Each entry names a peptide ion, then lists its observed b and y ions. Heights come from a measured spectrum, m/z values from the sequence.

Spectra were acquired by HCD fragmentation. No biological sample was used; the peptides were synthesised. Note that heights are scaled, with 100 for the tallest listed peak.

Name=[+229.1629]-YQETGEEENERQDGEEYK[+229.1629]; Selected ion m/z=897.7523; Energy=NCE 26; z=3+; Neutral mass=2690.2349
1. 376.276;42% "y1"
2. 393.234;31% "b1"
3. 521.292;15% "b2"
4. 539.339;37% "y2"
5. 627.320;32% "y8^2"
6. 650.335;28% "b3"
7. 668.382;27% "y3"
8. 691.841;6% "y9^2"
9. 748.863;19% "y10^2"
10. 751.382;16% "b4"
11. 797.424;7% "y4"
12. 797.863;16% "b11^2"
13. 808.404;13% "b5"
14. 813.384;18% "y11^2"
15. 854.446;91% "y5"
16. 861.892;5% "b12^2"
17. 877.905;21% "y12^2"
18. 919.406;100% "b13^2"
19. 937.446;27% "b6"
20. 969.473;20% "y6"
21. 970.937;11% "y14^2"
22. 1012.438;13% "b15^2"
23. 1021.461;29% "y15^2"
24. 1066.489;27% "b7"
25. 1076.959;22% "b16^2"
26. 1085.982;15% "y16^2"
27. 1097.531;16% "y7"
28. 1150.012;23% "y17^2"
29. 1158.490;10% "b17^2"
30. 1195.532;22% "b8"
31. 1309.575;5% "b9"
32. 1438.617;9% "b10"
//

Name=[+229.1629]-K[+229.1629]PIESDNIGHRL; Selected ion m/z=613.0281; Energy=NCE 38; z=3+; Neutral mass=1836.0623
1. 132.102;7% "y1"
2. 288.203;10% "y2"
3. 294.218;95% "b1^2"
4. 342.744;8% "b2^2"
5. 399.286;21% "b3^2"
6. 425.262;8% "y3"
7. 463.807;45% "b4^2"
8. 482.283;26% "y4"
9. 507.323;5% "b5^2"
10. 564.837;100% "b6^2"
11. 587.428;41% "b1"
12. 621.858;67% "b7^2"
13. 625.828;11% "y11^2"
14. 678.400;22% "b8^2"
15. 706.911;47% "b9^2"
16. 709.410;58% "y6"
17. 775.441;14% "b10^2"
18. 824.437;10% "y7"
19. 911.469;25% "y8"
20. 1040.512;22% "y9"
21. 1250.649;64% "y11"
//

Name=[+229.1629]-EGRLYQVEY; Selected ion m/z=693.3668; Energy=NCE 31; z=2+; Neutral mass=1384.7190
1. 182.081;7% "y1"
2. 311.124;3% "y2"
3. 343.213;2% "b4^2"
4. 359.213;8% "b1"
5. 410.192;2% "y3"
6. 416.234;7% "b2"
7. 424.745;8% "b5^2"
8. 488.774;32% "b6^2"
9. 538.309;30% "b7^2"
10. 572.335;4% "b3"
11. 602.830;100% "b8^2"
12. 848.483;6% "b5"
13. 976.541;12% "b6"
14. 1027.521;18% "y8"
15. 1075.610;9% "b7"
16. 1204.652;7% "b8"
//

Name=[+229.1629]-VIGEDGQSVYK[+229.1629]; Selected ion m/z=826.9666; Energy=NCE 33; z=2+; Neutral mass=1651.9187
1. 329.239;100% "b1"
2. 376.276;52% "y1"
3. 442.323;47% "b2"
4. 499.344;11% "b3"
5. 539.339;55% "y2"
6. 628.387;17% "b4"
7. 638.407;14% "y3"
8. 725.440;25% "y4"
9. 743.414;63% "b5"
10. 800.435;7% "b6"
11. 853.498;5% "y5"
12. 910.520;52% "y6"
13. 928.494;13% "b7"
14. 1015.526;15% "b8"
15. 1025.547;14% "y7"
16. 1114.594;13% "b9"
17. 1154.589;4% "y8"
18. 1211.611;31% "y9"
19. 1277.657;10% "b10"
20. 1324.695;25% "y10"
//

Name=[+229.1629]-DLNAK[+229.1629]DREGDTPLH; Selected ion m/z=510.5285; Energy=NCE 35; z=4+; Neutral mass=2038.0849
1. 156.077;100% "y1"
2. 269.161;2% "y2"
3. 345.197;6% "b1"
4. 366.214;3% "y3"
5. 424.587;2% "b7^3"
6. 458.281;3% "b2"
7. 462.730;2% "y8^2"
8. 467.261;3% "y4"
9. 467.601;2% "b8^3"
10. 486.609;1% "b9^3"
11. 500.813;4% "b5^2"
12. 524.951;70% "b10^3"
13. 558.327;17% "b6^2"
14. 558.633;36% "b11^3"
15. 565.639;2% "y13^3"
16. 572.324;3% "b3"
17. 590.984;30% "b12^3"
18. 628.679;72% "b13^3"
19. 639.310;2% "y6"
20. 643.361;1% "b4"
21. 786.923;7% "b10^2"
22. 837.447;4% "b11^2"
//

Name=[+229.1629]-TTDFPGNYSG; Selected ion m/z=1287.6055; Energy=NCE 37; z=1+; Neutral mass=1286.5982
1. 331.218;10% "b1"
2. 432.266;6% "b2"
3. 547.292;100% "b3"
4. 594.252;4% "y6"
5. 694.361;14% "b4"
6. 791.414;3% "b5"
7. 848.435;3% "b6"
8. 962.478;5% "b7"
//

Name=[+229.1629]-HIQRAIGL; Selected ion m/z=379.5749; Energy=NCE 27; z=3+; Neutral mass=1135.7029
1. 132.102;26% "y1"
2. 184.118;10% "b1^2"
3. 189.123;23% "y2"
4. 240.660;1% "b2^2"
5. 304.690;3% "b3^2"
6. 367.229;51% "b1"
7. 382.740;24% "b4^2"
8. 385.748;3% "y7^2"
9. 418.259;42% "b5^2"
10. 474.801;38% "b6^2"
11. 480.313;5% "b2"
12. 503.311;100% "b7^2"
13. 529.346;10% "y5"
14. 608.372;1% "b3"
15. 657.404;19% "y6"
16. 770.488;4% "y7"
//

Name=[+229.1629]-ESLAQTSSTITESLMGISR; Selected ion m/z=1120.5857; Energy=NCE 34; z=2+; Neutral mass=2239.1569
1. 175.119;31% "y1"
2. 262.151;21% "y2"
3. 359.213;89% "b1"
4. 375.235;5% "y3"
5. 432.257;32% "y4"
6. 446.245;75% "b2"
7. 559.329;100% "b3"
8. 563.297;16% "y5"
9. 630.366;100% "b4"
10. 676.381;16% "y6"
11. 758.425;87% "b5"
12. 763.413;65% "y7"
13. 859.472;43% "b6"
14. 892.456;17% "y8"
15. 946.504;25% "b7"
16. 993.503;46% "y9"
17. 1033.536;15% "b8"
18. 1106.587;23% "y10"
19. 1134.584;21% "b9"
20. 1207.635;18% "y11"
21. 1247.668;25% "b10"
22. 1294.667;27% "y12"
23. 1348.716;8% "b11"
24. 1381.699;52% "y13"
25. 1477.758;16% "b12"
26. 1482.747;51% "y14"
27. 1564.790;6% "b13"
28. 1610.805;31% "y15"
29. 1681.843;31% "y16"
30. 1794.927;9% "y17"
31. 1881.959;16% "y18"
//

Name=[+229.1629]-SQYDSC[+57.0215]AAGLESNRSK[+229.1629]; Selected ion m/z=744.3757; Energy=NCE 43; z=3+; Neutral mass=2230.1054
1. 317.202;50% "b1"
2. 376.276;38% "y1"
3. 410.746;43% "y5^2"
4. 445.261;67% "b2"
5. 463.308;53% "y2"
6. 475.267;6% "y6^2"
7. 560.320;14% "y8^2"
8. 595.838;11% "y9^2"
9. 608.324;29% "b3"
10. 631.357;11% "y10^2"
11. 711.372;10% "y11^2"
12. 723.351;100% "b4"
13. 733.452;5% "y4"
14. 754.888;52% "y12^2"
15. 810.383;27% "b5"
16. 812.402;8% "y13^2"
17. 820.484;14% "y5"
18. 893.933;8% "y14^2"
19. 928.426;6% "b15^2"
20. 949.526;13% "y6"
21. 957.962;5% "y15^2"
22. 970.414;27% "b6"
23. 1041.451;19% "b7"
24. 1062.610;6% "y7"
25. 1112.488;11% "b8"
26. 1119.632;19% "y8"
27. 1169.509;24% "b9"
28. 1190.669;15% "y9"
29. 1261.706;11% "y10"
30. 1421.737;6% "y11"
31. 1508.769;8% "y12"
//

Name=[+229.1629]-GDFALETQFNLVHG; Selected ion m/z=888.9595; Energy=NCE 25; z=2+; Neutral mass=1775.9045
1. 213.098;100% "y2"
2. 287.192;1% "b1"
3. 312.167;18% "y3"
4. 402.219;10% "b2"
5. 425.251;5% "y4"
6. 539.294;4% "y5"
7. 549.287;2% "b3"
8. 620.324;18% "b4"
9. 686.362;2% "y6"
10. 851.444;2% "b13^2"
11. 862.451;13% "b6"
12. 915.468;2% "y8"
13. 963.498;3% "b7"
14. 1091.557;4% "b8"
15. 1238.625;2% "b9"
16. 1352.668;2% "b10"
17. 1465.752;2% "b11"
18. 1564.821;2% "b12"
//

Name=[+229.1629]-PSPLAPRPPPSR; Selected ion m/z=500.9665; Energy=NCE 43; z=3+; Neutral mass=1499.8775
1. 175.119;90% "y1"
2. 228.632;10% "y4^2"
3. 262.151;4% "y2"
4. 277.158;17% "y5^2"
5. 359.204;21% "y3"
6. 403.735;7% "y7^2"
7. 414.255;96% "b2"
8. 456.257;36% "y4"
9. 474.795;40% "b7^2"
10. 511.308;4% "b3"
11. 523.321;10% "b8^2"
12. 544.322;22% "y10^2"
13. 553.309;100% "y5"
14. 571.848;1% "b9^2"
15. 587.838;7% "y11^2"
16. 620.374;2% "b10^2"
17. 624.392;51% "b4"
18. 663.890;15% "b11^2"
19. 695.429;28% "b5"
20. 792.482;3% "b6"
21. 806.463;2% "y7"
22. 877.500;1% "y8"
23. 1087.637;1% "y10"
//

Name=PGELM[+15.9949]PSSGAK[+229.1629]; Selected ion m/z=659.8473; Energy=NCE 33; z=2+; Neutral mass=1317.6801
1. 155.081;3% "b2"
2. 284.124;18% "b3"
3. 376.276;6% "y1"
4. 388.229;6% "y6^2"
5. 397.208;15% "b4"
6. 447.313;2% "y2"
7. 461.747;5% "y7^2"
8. 504.334;8% "y3"
9. 544.244;21% "b5"
10. 591.366;7% "y4"
11. 611.321;1% "y10^2"
12. 678.398;6% "y5"
13. 775.451;100% "y6"
14. 922.487;8% "y7"
15. 1035.571;1% "y8"
//

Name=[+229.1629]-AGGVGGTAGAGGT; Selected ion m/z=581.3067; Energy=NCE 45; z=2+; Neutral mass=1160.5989
1. 120.066;32% "y1"
2. 177.087;12% "y2"
3. 301.207;30% "b1"
4. 358.229;21% "b2"
5. 415.250;95% "b3"
6. 514.319;100% "b4"
7. 571.340;58% "b5"
8. 628.362;91% "b6"
9. 729.409;67% "b7"
10. 800.446;23% "b8"
11. 857.468;35% "b9"
12. 928.505;4% "b10"
//

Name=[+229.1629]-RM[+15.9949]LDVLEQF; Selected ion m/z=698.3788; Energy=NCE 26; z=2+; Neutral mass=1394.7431
1. 166.086;11% "y1"
2. 294.145;23% "y2"
3. 381.212;32% "b4^2"
4. 386.271;5% "b1"
5. 423.187;6% "y3"
6. 430.747;11% "b5^2"
7. 487.289;17% "b6^2"
8. 536.271;2% "y4"
9. 551.810;63% "b7^2"
10. 615.839;100% "b8^2"
11. 635.340;9% "y5"
12. 761.418;22% "b4"
13. 860.486;11% "b5"
14. 973.570;17% "b6"
15. 1102.613;27% "b7"
16. 1230.671;3% "b8"
//